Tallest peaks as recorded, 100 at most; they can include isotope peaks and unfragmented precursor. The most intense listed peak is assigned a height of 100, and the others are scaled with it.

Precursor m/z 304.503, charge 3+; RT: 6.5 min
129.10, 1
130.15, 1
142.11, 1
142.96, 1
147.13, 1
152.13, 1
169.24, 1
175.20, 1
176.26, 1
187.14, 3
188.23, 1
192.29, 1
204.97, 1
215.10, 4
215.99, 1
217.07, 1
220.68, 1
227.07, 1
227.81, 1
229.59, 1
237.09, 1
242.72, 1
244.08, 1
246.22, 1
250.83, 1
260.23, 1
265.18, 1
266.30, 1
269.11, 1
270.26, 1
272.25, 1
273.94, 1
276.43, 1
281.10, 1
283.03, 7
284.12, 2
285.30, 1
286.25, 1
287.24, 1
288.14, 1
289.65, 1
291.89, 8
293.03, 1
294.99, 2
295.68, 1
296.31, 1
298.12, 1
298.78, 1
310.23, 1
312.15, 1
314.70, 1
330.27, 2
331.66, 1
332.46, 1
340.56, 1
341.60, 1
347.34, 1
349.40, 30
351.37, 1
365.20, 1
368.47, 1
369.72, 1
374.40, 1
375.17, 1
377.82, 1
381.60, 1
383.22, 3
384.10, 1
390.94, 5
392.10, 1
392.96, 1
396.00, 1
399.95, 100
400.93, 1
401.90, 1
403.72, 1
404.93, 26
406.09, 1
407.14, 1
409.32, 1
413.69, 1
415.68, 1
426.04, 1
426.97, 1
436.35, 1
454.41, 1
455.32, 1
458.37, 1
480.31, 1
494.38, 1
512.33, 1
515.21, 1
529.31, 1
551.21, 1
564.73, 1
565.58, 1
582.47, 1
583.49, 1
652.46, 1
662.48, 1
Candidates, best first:
1) ITDQAVHK (confidence 0.99)
Calculated monoisotopic mass: 910.4872 Da | Matched intensity: 63% | Bonds covered: 3 of 7 | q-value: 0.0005 | Observed mass: 910.487 Da | Residues whose order the peaks leave open: Q4-K8
Assigned peaks:
399.95 y7++
349.40 y6++
291.89 y5++
390.94 y7-H2O++
215.10 b2+
187.14 a2+

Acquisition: Source species: Magallana gigas. Conditions of this sample: material: gill mitochondria. Peptides were produced with trypsin as the protease. Acquired with CID fragmentation. Expect fragment mass errors of up to 0.5 m/z.